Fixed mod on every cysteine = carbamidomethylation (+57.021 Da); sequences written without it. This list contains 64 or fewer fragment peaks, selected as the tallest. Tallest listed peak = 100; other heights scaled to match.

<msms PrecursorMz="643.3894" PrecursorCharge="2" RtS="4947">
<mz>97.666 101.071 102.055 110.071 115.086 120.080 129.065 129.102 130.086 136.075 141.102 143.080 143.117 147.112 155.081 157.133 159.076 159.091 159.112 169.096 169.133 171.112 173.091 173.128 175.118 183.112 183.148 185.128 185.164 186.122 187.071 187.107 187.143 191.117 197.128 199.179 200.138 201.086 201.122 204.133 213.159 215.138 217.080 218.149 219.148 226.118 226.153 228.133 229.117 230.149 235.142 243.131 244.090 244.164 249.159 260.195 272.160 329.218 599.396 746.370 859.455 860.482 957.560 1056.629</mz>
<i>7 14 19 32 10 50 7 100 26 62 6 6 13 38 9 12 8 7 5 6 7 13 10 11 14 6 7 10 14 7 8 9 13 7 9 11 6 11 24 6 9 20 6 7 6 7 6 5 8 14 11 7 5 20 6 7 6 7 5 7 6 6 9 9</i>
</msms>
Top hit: TKVSALLESLPK, probability 0.90
PTMs: none; Elemental formula: C58H104N14O18; Matched intensity: 29%; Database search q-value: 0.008; Order taken from the database: T1-K2, S4-L10
Identified fragments: 129.102 -> y1-H2O, 147.112 -> y1, 130.086 -> y1-NH3, 244.164 -> y2, 102.055 -> immonium E, 230.149 -> b2, 957.560 -> y9, 1056.629 -> y10, 329.218 -> b3, 226.153 -> y2-H2O

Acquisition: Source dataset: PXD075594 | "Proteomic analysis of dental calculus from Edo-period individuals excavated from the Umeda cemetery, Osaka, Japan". Calculus (<10 mg) decalcified with EDTA (Tryps-IN protocol); EDTA supernatant and washed pellet fractions digested with trypsin and Lys-C, C18 StageTip cleanup; LC-MS/MS on Orbitrap Q Exactive Plus. Experimental condition: organism: Homo sapiens; material: dental calculus (archaeological). Cleavage enzyme: trypsin. Instrument and fragmentation method: Q Exactive Plus, HCD.